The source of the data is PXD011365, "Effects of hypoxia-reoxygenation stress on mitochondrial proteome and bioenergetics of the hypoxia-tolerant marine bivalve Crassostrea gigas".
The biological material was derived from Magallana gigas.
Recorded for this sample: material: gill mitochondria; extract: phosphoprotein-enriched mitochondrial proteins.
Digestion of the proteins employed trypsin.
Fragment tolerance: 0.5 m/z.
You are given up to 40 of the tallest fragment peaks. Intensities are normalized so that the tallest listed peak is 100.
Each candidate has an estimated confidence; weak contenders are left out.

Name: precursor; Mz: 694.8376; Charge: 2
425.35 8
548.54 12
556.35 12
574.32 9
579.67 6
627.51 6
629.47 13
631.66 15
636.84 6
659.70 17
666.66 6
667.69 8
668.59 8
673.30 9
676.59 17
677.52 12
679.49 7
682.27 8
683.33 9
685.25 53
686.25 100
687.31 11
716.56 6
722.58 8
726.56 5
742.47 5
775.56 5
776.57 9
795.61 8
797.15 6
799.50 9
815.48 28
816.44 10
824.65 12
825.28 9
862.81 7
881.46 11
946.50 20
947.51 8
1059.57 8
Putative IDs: {"ETVLMEGPEEVR": "secure, 99%"}
Chemical formula: C58H97N15O22S; Theoretical neutral mass: 1387.6653 Da; Share of listed intensity explained: 23%; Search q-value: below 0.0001; Protein: Novel STAND NTPase 3 domain-containing protein (A0A8W8KJN8); Protein positions: 612-623; Species: Magallana gigas; Observed mass: 1387.661 Da; Order not shown by the fragments: E1-V3, E6-G7, P8-R12
Annotation:
425.35 8 <b(4)-H2O>
548.54 12 <n/a>
556.35 12 <b(5)-H2O>
574.32 9 <b(5)>
579.67 6 <n/a>
627.51 6 <n/a>
629.47 13 <y(5)>
631.66 15 <n/a>
636.84 6 <n/a>
659.70 17 <n/a>
666.66 6 <n/a>
667.69 8 <n/a>
668.59 8 <n/a>
673.30 9 <n/a>
676.59 17 <n/a>
677.52 12 <n/a>
679.49 7 <n/a>
682.27 8 <n/a>
683.33 9 <n/a>
685.25 53 <n/a>
686.25 100 <n/a>
687.31 11 <n/a>
716.56 6 <n/a>
722.58 8 <n/a>
726.56 5 <n/a>
742.47 5 <b(7)-H2O>
775.56 5 <n/a>
776.57 9 <n/a>
795.61 8 <n/a>
797.15 6 <n/a>
799.50 9 <n/a>
815.48 28 <y(7)>
816.44 10 <y(7) M+1>
824.65 12 <n/a>
825.28 9 <n/a>
862.81 7 <n/a>
881.46 11 <n/a>
946.50 20 <y(8)>
947.51 8 <y(8) M+1>
1059.57 8 <y(9)>